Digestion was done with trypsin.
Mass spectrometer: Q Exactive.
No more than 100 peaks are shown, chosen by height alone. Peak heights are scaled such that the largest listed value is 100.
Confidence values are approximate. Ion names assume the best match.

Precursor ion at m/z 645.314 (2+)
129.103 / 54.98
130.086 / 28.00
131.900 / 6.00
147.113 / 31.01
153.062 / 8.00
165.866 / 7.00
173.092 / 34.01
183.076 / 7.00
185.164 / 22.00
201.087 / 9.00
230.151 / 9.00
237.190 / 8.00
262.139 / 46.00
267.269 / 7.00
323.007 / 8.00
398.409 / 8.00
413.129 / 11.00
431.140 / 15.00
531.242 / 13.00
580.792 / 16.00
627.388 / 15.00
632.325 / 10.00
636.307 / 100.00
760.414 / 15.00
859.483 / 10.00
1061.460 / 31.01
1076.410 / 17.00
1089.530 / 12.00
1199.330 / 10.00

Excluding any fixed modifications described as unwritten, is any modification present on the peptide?
No, none to report.

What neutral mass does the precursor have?
1288.613 Da, from (m/z − 1.00728) × 2.

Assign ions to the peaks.
147.113 -> y1 +K, 262.139 -> y2 +D, 632.325 -> y5 +EQI, 760.414 -> y6 +K, 859.483 -> y7 +V, 1089.530 -> y9 +DD, 580.792 -> y10^2 +A, 201.087 -> b2 +EA, 431.140 -> b4 +DD, 129.103 -> y1-18, 130.086 -> y1-17, 183.076 -> b2-18, 413.129 -> b4-18, 173.092 -> a2, 636.307 -> p-18^2

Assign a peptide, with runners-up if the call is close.
EADDVKEQIDK (confidence 99%)

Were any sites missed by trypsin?
Count: 1. Location: after K6.